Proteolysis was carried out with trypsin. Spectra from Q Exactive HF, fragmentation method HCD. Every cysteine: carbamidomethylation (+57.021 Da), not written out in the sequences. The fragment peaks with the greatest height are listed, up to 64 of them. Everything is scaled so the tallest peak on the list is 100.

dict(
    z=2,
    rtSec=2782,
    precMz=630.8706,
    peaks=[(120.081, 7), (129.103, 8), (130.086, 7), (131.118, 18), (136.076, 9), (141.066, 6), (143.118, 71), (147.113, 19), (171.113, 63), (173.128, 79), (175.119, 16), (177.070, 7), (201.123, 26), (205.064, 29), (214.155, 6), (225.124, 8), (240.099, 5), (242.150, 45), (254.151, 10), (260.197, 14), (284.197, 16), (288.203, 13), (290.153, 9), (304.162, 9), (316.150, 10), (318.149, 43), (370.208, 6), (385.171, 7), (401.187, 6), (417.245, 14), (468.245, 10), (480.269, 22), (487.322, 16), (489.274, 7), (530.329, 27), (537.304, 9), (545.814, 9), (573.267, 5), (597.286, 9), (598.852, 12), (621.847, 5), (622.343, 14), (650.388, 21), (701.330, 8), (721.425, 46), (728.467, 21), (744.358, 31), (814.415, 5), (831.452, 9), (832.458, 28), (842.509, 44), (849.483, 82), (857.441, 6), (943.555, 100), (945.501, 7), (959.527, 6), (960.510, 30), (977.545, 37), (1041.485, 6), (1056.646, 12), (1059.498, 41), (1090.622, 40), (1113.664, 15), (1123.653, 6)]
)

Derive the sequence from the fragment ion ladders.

From precursor m/z 630.8706 and charge 2+, the neutral mass comes to 1259.727 Da.

y series, read from the C-terminus, starting from water plus a proton (19.018):
y1 147.113: +128.095 = K
y2 260.197: +113.084 = L/I
y4 487.322: +227.125 = a gap (could be A + R, or L/I + N, or Q + V, in either order)
y5 650.388: +163.066 = Y
y6 721.425: +71.037 = A
y7 849.483: +128.058 = Q
y8 977.545: +128.062 = Q
y9 1090.622: +113.077 = L/I
Beyond the last y ion, up to the whole peptide (MH+): 170.11 = a gap (could be A + V, or G + L/I, in either order)

b ladder (N-terminus first), start = proton (1.007):
b2 171.113: +170.106 = a gap (could be A + V, or G + L/I, in either order)
b3 284.197: +113.084 = L/I

That gives [170.106 Da]LQQAY[227.125 Da]LK; these steps do not settle the rest. Leu and Ile weigh the same, so both are written L.

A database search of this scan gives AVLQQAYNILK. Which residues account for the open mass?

170.106 Da is AV, whose residues add up to 170.106.
227.125 Da is NI, whose residues add up to 227.127.
The whole peptide comes to 1259.724 Da, against 1259.727 measured.

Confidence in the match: secure
Fragment assignments:
y1	147.113
y2	260.197
y4	487.322
y5	650.388
y6	721.425
y7	849.483
y8	977.545
y8^2	489.274
y9	1090.622
y9^2	545.814
b2	171.113
b3	284.197
y1-18	129.103
y1-17	130.086
y7-17	832.458
y8-17	960.510
y9-17^2	537.304
a2	143.118
int. LQQ	370.208
immonium Y	136.076